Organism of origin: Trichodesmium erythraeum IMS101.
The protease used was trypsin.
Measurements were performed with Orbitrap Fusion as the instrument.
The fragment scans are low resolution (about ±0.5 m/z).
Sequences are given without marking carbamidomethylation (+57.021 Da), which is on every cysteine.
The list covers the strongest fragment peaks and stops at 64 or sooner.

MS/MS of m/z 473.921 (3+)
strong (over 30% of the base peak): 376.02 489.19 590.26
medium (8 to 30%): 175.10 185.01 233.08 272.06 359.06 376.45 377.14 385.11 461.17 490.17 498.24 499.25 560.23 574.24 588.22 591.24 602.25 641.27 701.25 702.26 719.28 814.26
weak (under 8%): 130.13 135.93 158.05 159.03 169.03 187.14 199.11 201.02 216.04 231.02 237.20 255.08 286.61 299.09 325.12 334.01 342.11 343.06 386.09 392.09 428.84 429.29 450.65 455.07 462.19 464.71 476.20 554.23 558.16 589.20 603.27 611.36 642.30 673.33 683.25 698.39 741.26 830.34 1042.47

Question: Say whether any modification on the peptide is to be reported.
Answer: Nope.

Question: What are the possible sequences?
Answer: VPYDLLETISNR (prob. 99%)

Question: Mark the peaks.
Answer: imm(Y) 135.93; y1-NH3 158.05; a2 169.03; y1 175.10; y2-NH3 272.06; y3-NH3 359.06; y3 376.02; y4 489.19; y4 M+1 490.17; a5 560.23; b5 588.22; b5 M+1 589.20; y5 590.26; y5 M+1 591.24; b6 or y6-H2O 701.25; y6 719.28; b7 830.34; y9-H2O 1042.47